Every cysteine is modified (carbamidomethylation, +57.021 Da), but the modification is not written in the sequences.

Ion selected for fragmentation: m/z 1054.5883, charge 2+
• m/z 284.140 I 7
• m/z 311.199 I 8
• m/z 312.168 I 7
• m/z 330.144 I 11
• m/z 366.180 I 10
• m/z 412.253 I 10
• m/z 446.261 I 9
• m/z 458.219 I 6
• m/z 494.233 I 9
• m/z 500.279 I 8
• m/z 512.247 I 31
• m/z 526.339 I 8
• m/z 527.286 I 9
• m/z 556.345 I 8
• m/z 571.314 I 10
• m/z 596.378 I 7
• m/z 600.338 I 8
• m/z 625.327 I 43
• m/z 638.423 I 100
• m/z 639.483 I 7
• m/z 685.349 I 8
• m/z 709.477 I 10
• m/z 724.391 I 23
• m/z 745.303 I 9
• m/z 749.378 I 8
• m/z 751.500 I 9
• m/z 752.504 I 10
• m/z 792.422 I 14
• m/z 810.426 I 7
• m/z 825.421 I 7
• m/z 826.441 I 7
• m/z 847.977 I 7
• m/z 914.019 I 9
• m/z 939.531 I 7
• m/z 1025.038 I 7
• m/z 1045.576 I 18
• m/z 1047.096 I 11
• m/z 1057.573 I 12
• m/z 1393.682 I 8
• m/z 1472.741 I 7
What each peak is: 638.423 y6, 625.327 b6, 512.247 b5, 724.391 b7, 1045.576 prec-H2O++, 366.180 b4-H2O, 751.500 y7, 494.233 b5-H2O
Candidate peptides:
1. (+26)-NAATQIVQTEQFLPLAPLK (40%)
2. something else (60%)

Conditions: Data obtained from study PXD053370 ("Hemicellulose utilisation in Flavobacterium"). The specimen is from Flavobacterium sp. F52. The sample: strain: DSM2064 (UW101); material: whole cells; medium: minimal A medium with glucose. Protein cleavage by trypsin. Spectra from Orbitrap Fusion.